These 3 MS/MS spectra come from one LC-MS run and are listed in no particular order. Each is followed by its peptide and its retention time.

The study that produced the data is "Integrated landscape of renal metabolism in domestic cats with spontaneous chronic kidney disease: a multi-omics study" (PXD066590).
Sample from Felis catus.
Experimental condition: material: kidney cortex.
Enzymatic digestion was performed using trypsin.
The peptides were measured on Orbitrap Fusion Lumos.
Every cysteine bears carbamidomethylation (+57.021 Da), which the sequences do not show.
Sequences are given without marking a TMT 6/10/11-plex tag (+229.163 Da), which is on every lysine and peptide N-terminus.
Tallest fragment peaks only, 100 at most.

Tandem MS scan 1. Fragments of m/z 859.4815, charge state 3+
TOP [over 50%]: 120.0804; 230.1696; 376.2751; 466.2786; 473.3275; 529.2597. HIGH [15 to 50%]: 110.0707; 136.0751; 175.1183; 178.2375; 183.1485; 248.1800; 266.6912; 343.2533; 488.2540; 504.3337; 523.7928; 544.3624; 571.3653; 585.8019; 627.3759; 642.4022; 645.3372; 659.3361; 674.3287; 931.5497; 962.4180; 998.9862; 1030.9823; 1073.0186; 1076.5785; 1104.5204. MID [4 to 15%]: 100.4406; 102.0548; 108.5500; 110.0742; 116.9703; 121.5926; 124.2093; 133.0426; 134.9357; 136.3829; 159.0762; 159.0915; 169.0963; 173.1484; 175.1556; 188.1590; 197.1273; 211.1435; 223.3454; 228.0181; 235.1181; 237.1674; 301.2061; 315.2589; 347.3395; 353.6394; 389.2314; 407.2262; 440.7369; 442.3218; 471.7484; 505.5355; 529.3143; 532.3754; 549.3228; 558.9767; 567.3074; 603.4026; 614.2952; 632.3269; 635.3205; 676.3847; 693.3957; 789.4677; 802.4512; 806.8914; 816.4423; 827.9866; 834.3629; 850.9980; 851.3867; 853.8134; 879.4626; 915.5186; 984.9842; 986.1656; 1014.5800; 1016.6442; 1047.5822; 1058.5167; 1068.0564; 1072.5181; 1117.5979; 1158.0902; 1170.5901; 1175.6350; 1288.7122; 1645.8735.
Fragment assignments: 376.2751 (y1), 532.3754 (y2), 266.6912 (y2^2+), 931.5497 (y6), 466.2786 (y6^2+), 523.7928 (y7^2+), 1068.0564 (y17^2+), 1117.5979 (y18^2+), 343.2533 (b1), 442.3218 (b2), 571.3653 (b3), 642.4022 (b4), 789.4677 (b5), 1076.5785 (b8), 1645.8735 (b13), 315.2589 (a1), 1288.7122 (prec^2+), 102.0548 (E immonium), 120.0804 (F immonium), 230.1696 (cleaved tag)
Sequence: IVEAFGTEVLLEN(deam)GNIDRK
Confidence in the match: almost certain
Retention time: 142.6 min

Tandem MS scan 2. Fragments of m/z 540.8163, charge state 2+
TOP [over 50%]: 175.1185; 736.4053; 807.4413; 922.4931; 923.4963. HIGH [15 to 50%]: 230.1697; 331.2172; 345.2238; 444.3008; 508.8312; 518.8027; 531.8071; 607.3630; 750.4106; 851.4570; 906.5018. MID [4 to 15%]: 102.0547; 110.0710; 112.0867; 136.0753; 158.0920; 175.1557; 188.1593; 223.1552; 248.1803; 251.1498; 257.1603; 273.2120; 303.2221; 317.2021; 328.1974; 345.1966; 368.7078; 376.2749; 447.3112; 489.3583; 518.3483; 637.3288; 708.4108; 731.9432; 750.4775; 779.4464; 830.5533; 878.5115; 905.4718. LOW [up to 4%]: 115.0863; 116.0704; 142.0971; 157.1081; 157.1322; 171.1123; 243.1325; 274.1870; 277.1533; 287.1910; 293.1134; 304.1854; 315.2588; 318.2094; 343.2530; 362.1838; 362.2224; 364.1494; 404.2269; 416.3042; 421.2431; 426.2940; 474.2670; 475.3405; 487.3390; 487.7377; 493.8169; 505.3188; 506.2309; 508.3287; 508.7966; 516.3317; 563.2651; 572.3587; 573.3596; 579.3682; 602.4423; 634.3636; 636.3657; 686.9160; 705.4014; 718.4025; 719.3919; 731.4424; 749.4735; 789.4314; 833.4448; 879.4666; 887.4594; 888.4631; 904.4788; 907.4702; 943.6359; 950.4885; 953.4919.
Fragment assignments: 175.1185 (y1), 274.1870 (y2), 345.2238 (y3), 474.2670 (y4), 637.3288 (y5), 750.4106 (y6), 331.2172 (b1), 444.3008 (b2), 607.3630 (b3), 736.4053 (b4), 807.4413 (b5), 157.1081 (y1-18), 158.0920 (y1-17), 257.1603 (y2-17), 328.1974 (y3-17), 426.2940 (b2-18), 718.4025 (b4-18), 789.4314 (b5-18), 303.2221 (a1), 416.3042 (a2), 579.3682 (a3), 708.4108 (a4), 779.4464 (a5), 531.8071 (prec-18^2+), 171.1123 (internal AV), 277.1533 (internal LY), 293.1134 (internal YE), 364.1494 (internal YEA), 102.0547 (E immonium), 112.0867 (R-17 immonium), 136.0753 (Y immonium), 230.1697 (cleaved tag)
Sequence: TLYEAVR
Confidence in the match: almost certain
Retention time: 39.5 min

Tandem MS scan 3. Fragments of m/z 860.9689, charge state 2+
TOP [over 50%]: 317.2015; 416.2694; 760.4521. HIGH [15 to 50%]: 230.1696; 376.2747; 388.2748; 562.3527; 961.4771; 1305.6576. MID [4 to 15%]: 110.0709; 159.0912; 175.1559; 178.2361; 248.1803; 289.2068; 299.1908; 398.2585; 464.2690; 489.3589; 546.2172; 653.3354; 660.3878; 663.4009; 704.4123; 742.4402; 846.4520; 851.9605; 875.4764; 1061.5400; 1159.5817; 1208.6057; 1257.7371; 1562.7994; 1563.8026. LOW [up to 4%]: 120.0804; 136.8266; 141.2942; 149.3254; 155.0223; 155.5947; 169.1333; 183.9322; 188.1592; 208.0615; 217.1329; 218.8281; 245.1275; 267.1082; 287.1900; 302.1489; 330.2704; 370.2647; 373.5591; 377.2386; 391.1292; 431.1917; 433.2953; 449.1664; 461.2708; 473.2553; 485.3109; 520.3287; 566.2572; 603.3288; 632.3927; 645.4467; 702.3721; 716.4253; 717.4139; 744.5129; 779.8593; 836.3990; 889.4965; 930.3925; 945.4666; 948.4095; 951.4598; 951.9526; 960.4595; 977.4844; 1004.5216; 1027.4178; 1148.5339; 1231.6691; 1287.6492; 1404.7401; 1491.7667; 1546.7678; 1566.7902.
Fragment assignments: 376.2747 (y1), 562.3527 (y2), 663.4009 (y3), 760.4521 (y4), 875.4764 (y5), 1004.5216 (y6), 1061.5400 (y7), 1208.6057 (y8), 1305.6576 (y9), 653.3354 (y9^2+), 1404.7401 (y10), 317.2015 (b1), 416.2694 (b2), 660.3878 (b4), 717.4139 (b5), 846.4520 (b6), 961.4771 (b7), 1159.5817 (b9), 742.4402 (y4-18), 1287.6492 (y9-18), 398.2585 (b2-18), 289.2068 (a1), 388.2748 (a2), 632.3927 (a4), 851.9605 (prec-18^2+), 217.1329 (internal PF-28), 245.1275 (internal PF), 302.1489 (internal PFG), 431.1917 (internal PFGE), 449.1664 (internal FGED), 546.2172 (internal PFGED), 120.0804 (F immonium), 159.0912 (W immonium), 230.1696 (cleaved tag)
Sequence: SVPFGEDPTWK
Confidence in the match: almost certain
Retention time: 116.6 min